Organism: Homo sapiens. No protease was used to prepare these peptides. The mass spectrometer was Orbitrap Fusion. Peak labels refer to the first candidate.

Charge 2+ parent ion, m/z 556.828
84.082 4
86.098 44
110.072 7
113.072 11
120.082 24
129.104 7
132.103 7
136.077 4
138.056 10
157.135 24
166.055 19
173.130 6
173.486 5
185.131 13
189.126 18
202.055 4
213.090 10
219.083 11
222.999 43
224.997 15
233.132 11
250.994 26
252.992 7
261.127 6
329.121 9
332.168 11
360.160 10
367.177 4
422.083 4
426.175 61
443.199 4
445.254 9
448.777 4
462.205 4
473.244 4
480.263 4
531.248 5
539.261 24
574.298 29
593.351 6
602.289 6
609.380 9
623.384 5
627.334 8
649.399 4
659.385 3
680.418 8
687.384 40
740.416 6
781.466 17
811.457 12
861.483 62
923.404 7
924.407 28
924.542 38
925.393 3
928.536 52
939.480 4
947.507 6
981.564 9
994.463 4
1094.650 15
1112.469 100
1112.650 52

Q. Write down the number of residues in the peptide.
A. 11 residues in total.

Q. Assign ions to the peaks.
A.
y1 132.103
y2 189.126
y6 609.380
y7 680.418
y8 781.466
y9 928.536
b2 185.131
b8 811.457
b9 924.542
b10 981.564
a2 157.135
internal TAGH 367.177
imm(L/I) 86.098
imm(H) 110.072
imm(F) 120.082

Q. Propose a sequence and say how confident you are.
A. AIFTAGHLIGL [99%]

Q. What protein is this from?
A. Piezo-type mechanosensitive ion channel component 2 (PIEZO2, Q9H5I5), residues 276 to 286.